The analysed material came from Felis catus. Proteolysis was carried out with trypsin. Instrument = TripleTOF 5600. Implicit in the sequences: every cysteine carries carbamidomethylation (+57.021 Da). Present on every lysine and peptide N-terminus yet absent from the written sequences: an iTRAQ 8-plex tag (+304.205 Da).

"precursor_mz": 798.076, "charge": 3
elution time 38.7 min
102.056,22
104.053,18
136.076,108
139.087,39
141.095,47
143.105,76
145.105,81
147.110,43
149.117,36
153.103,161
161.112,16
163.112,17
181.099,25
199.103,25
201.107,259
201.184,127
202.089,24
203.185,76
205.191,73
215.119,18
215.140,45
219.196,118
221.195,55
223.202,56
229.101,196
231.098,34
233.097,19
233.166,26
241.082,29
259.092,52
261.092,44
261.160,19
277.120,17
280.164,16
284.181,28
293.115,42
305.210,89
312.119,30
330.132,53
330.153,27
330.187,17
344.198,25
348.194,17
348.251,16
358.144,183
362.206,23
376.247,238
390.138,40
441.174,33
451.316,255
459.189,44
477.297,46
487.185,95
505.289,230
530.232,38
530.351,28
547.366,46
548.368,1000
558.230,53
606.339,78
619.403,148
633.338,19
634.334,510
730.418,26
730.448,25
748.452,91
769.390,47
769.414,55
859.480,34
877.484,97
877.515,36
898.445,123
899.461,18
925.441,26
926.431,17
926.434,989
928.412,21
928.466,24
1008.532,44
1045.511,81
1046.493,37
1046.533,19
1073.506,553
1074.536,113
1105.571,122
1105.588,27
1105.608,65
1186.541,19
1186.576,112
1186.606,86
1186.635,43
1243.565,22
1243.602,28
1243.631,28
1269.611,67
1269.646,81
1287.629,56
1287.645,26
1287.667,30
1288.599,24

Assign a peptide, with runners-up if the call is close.
* AEEYEFLTPMEEAPK: very strong

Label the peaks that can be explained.
  451.316 y1
  548.368 y2
  619.403 y3
  748.452 y4
  877.484 y5
  1008.532 y6
  1105.588 y7
  376.247 b1
  505.289 b2
  634.334 b3
  926.434 b5
  1073.506 b6
  1186.606 b7
  1287.645 b8
  730.448 y4-H2O
  859.480 y5-H2O
  1269.646 b8-H2O
  348.251 a1
  477.297 a2
  606.339 a3
  898.445 a5
  1045.511 a6
  201.107 PM-CO internal
  215.140 LT internal
  229.101 PM internal
  231.098 EE-CO internal
  233.097 ME-CO internal
  233.166 FL-CO internal
  241.082 EE-H2O internal
  259.092 EE internal
  261.092 ME internal
  261.160 FL internal
  344.198 FLT-H2O internal
  358.144 PME internal
  362.206 FLT internal
  459.189 TPME internal
  487.185 PMEE internal
  102.056 E immonium
  104.053 M immonium
  136.076 Y immonium
  305.210 whole tag

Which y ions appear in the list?
y1, y2, y3, y4, y5, y6 and y7.

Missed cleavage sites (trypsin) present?
None.